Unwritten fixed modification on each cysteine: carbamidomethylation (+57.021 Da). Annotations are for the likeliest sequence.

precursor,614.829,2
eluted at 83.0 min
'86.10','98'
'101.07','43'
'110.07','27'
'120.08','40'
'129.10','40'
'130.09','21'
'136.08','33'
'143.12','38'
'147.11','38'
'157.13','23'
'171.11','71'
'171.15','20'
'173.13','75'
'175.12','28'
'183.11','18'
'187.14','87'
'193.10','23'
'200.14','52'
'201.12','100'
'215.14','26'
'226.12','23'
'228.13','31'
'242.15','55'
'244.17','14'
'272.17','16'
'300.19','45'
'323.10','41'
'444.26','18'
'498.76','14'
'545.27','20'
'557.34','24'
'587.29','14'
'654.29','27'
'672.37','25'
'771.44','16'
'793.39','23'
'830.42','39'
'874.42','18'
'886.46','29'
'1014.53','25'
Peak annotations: 175.12 -> y1+ +R, 272.17 -> y2+ +P, 444.26 -> y4+ +TA, 557.34 -> y5+ +L, 672.37 -> y6+ +D, 771.44 -> y7+ +V, 1014.53 -> y9+ +QD, 215.14 -> b2+ +TL, 886.46 -> b8+, 498.76 -> y9-H2O++, 187.14 -> a2+, 86.10 -> Imm-L/I, 101.07 -> Imm-Q
ID: TLQDVDLTAPR - 0.90
Modified residues: none
Share of listed intensity explained: 32%
Bond coverage: 8 of 10
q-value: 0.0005
Source protein: Multidrug resistance protein mrp-7 (mrp-7, Q9U2G5)
Measured neutral mass: 1227.643 Da
Order not fixed by the main ion series: T1-L2, Q3-D4

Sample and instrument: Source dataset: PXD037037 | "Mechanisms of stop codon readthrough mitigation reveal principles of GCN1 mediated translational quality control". Species listed for the study: Caenorhabditis elegans and Homo sapiens. Digested with trypsin. Setup: Q Exactive HF, HCD.